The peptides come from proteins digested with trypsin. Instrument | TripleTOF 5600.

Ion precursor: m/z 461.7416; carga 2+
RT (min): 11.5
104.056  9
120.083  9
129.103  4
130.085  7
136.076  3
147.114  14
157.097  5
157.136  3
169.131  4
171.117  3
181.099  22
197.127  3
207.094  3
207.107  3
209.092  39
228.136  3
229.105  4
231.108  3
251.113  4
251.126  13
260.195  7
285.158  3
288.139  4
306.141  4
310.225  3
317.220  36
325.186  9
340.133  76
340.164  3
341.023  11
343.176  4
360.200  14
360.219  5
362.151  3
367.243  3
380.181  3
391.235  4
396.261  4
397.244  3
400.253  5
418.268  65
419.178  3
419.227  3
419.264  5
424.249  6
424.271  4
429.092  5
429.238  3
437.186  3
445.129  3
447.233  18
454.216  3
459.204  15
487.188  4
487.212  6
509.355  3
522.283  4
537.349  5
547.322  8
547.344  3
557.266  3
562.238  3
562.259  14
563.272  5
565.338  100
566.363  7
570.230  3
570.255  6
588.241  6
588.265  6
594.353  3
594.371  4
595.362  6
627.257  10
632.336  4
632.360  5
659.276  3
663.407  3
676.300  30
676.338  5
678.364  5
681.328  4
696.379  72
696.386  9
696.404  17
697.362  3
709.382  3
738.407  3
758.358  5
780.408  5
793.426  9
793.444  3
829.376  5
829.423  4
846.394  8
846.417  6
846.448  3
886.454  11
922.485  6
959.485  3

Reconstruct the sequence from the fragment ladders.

Given a precursor m/z of 461.7416 and a charge of 2+, the neutral mass equals 921.469 Da.

y series, read from the C-terminus, starting from water plus a proton (19.018):
y1 147.114: +128.096 = K
y2 260.195: +113.081 = L/I
y3 317.220: +57.025 = G
y4 418.268: +101.048 = T
y5 565.338: +147.070 = F
y6 696.379: +131.041 = M
y7 793.426: +97.047 = P
From: last y ion; to: whole peptide (MH+); difference: 129.05 = E

We match the spectrum to EPMFTGIK, calculated mass 921.463 Da. Telling L from I takes more than these masses.

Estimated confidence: 99%
Fragment ions:
  120.083 F immonium
  129.103 y1-H2O
  130.085 y1-NH3
  147.114 y1
  209.092 b2-H2O
  260.195 y2
  317.220 y3
  340.133 b3-H2O
  400.253 y4-H2O
  418.268 y4
  437.186 int MFTG
  547.322 y5-H2O
  565.338 y5
  678.364 y6-H2O
  696.379 y6
  758.358 b7-H2O
  793.426 y7